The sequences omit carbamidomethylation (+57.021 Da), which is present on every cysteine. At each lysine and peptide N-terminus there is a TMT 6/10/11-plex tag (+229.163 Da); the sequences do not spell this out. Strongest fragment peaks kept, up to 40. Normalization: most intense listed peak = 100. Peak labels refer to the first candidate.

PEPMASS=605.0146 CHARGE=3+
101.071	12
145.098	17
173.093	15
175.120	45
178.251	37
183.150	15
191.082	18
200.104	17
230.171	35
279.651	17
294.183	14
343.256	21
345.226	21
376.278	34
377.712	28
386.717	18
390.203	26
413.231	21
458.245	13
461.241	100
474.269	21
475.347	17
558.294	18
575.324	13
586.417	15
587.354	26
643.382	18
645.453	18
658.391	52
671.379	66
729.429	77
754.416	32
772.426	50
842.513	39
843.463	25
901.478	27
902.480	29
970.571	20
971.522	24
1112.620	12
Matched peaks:
y1+ +R 175.120
y3+ +AV 345.226
y4+ +E 474.269
y5+ +L 587.354
y5++ 294.183
y6+ +A 658.391
y7+ +A 729.429
y8+ +L 842.513
y9+ +Q 970.571
b1+ +C 390.203
b2+ +A 461.241
b3+ +P 558.294
b4+ +I 671.379
b5+ +T 772.426
b6+ +A 843.463
b7+ +Q 971.522
b5-H2O+ 754.416
a4+ 643.382
internal TA-CO 145.098
internal TA 173.093
internal AQ 200.104
Imm-Q 101.071
tag ion 230.171
Sequences that fit:
1. CAPITAQLAALEAVR: 0.99
Calculated monoisotopic mass: 1812.0130 Da | Precursor error: +4.9 ppm | Matched intensity: 69% | Protein match: Aminotransferase (Dhaf_2403, B8FTJ7) | Protein's organism: Desulfitobacterium hafniense | Measured neutral mass: 1812.022 Da | Cleavage: one end was not made by the enzyme

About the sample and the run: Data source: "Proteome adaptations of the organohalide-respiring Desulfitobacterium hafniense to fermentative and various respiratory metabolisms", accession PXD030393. The biological source of the sample is Desulfitobacterium hafniense DCB-2. Sample details: strain: DCB-2; material: cells; extract: OFF-Gel peptide fraction; fraction: 06. Enzymatic digestion was performed using trypsin. How were the spectra acquired? On Orbitrap Fusion Lumos, using HCD.